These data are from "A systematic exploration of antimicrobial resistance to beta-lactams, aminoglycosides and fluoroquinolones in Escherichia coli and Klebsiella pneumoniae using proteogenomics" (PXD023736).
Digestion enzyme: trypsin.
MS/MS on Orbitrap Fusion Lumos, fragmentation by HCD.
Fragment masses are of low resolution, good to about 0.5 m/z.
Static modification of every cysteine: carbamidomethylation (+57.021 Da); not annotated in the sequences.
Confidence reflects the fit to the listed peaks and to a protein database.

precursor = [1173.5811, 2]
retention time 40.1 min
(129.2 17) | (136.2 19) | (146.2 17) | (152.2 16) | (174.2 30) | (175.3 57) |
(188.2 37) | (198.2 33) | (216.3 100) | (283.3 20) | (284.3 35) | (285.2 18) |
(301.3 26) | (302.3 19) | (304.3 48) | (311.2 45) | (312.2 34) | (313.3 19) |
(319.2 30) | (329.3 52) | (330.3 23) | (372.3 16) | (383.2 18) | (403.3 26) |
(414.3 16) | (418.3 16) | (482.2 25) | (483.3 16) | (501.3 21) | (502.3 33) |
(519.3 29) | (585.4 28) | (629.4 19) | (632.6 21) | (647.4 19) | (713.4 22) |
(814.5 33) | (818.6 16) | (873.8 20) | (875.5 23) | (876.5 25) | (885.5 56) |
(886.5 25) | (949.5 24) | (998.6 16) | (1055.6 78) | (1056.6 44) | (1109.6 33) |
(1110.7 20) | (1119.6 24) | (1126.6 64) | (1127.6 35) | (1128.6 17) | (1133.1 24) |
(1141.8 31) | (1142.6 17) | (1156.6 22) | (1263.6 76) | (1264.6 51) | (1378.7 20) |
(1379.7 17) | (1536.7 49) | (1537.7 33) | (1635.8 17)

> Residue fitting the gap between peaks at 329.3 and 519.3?
The spacing comes out at 190.0. That corresponds to tryptophan (W) with oxidation to kynurenine, residue mass 190.1.

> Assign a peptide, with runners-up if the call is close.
{"NTLW(+3.99)QVGTDHAGIATQM(+15.99)VVER": "90%"}

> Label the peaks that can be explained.
y1 (175.3), a2 (188.2), b2-18 (198.2), b2 (216.3), a3 (301.3), y2 (304.3), b3-18 (311.2), b3 (329.3), y3 (403.3), b4-18 (501.3), y4 (502.3), b4 (519.3), b5-18 (629.4), b5 (647.4), a8 (876.5), y8 (949.5), y10 (1119.6), b10 (1156.6)

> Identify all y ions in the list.
y1, y2, y3, y4, y8 and y10.